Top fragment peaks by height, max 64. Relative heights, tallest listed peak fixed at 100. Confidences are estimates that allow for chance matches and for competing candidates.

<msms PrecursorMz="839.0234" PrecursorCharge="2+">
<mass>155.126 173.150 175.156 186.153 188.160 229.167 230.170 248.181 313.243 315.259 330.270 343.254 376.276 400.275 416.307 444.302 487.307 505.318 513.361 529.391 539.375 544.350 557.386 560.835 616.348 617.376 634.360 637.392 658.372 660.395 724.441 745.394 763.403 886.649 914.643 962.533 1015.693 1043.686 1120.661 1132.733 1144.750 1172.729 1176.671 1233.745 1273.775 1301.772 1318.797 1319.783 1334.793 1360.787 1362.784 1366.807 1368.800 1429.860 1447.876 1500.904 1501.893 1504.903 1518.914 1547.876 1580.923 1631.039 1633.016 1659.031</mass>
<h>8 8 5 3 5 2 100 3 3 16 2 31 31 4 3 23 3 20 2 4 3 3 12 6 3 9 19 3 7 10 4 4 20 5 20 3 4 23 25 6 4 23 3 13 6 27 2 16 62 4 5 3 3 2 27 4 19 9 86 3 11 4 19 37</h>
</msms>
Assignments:
* 376.276 = y1 +K[+229.1629]
* 505.318 = y2 +E
* 634.360 = y3 +E
* 763.403 = y4 +E
* 1120.661 = y5 +K[+229.1629]
* 560.835 = y5²⁺
* 1233.745 = y6 +I
* 617.376 = y6²⁺
* 1334.793 = y7 +T
* 343.254 = b1 +[+229.1629]-L
* 444.302 = b2 +T
* 557.386 = b3 +I
* 914.643 = b4 +K[+229.1629]
* 1043.686 = b5 +E
* 1172.729 = b6 +E
* 1301.772 = b7 +E
* 487.307 = y2-H2O
* 616.348 = y3-H2O
* 745.394 = y4-H2O
* 539.375 = b3-H2O
* 315.259 = a1
* 416.307 = a2
* 529.391 = a3
* 886.649 = a4
* 1015.693 = a5
* 1273.775 = a7
* 230.170 = tag ion
Sequence: [+229.1629]-LTIK[+229.1629]EEEK[+229.1629] 99%
Calculated mass: 1676.0329 Da
Share of listed intensity explained: 60%
Bond coverage: 7 of 7
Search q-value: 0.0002
Residues whose order the peaks leave open: none

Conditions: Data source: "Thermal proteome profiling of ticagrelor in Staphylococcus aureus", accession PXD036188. The sample was obtained from Staphylococcus aureus. Two-dimensional thermal proteome profiling (temperature and ticagrelor concentration) was used to find proteins whose stability or abundance changes when Staphylococcus aureus lysate or live cells are exposed to the antiplatelet drug ticagrelor. This was part of a study of drug combinations in Gram-positive bacteria, where ticagrelor synergised with cationic antibiotics. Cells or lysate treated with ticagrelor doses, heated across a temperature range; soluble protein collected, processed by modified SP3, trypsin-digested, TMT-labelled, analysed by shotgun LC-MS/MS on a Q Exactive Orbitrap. Experimental condition: tmt mix: ticagrelor doses and temperatures (2D thermal proteome profiling). Protease used: trypsin. The spectra were recorded on Q Exactive.